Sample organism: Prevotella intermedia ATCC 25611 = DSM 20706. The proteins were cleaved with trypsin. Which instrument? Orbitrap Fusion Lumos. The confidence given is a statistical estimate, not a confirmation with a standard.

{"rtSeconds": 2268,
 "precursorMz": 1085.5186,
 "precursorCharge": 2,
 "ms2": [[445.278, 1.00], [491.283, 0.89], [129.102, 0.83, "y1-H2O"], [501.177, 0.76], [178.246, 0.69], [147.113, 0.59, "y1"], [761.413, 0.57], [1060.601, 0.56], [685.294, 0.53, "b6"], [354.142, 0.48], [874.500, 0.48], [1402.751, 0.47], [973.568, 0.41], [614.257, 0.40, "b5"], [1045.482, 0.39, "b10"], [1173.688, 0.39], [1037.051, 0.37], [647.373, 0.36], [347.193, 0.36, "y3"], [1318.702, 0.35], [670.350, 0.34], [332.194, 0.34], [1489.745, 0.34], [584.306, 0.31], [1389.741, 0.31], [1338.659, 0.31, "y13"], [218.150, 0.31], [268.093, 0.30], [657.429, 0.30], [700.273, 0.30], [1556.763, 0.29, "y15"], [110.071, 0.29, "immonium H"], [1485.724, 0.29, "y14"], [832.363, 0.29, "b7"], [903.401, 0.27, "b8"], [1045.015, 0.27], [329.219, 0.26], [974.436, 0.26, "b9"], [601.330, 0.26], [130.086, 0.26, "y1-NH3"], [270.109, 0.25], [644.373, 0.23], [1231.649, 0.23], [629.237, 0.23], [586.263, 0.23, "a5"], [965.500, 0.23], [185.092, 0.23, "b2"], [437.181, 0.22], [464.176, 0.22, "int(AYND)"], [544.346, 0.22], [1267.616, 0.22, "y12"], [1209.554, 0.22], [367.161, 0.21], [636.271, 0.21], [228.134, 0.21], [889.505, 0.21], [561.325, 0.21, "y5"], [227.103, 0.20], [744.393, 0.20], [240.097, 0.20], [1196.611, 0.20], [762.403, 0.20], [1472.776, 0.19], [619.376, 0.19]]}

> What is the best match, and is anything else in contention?
PSEYHAFAAAYNDATTIAEK
Assignment confidence: very likely, 90%

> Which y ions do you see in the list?
y1, y3, y5, y12, y13, y14 and y15.

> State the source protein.
Lipocalin-like domain-containing protein (CUB97_07310, A0A2M8MA30), residues 273 to 292 (other genes whose proteins hold it: 11).

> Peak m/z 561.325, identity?
At m/z 561.325: y5, corresponding to the last 5 residues (TIAEK), charge 1+.

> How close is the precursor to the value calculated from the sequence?
Calculated m/z: 1085.5080; error: +9.8 ppm.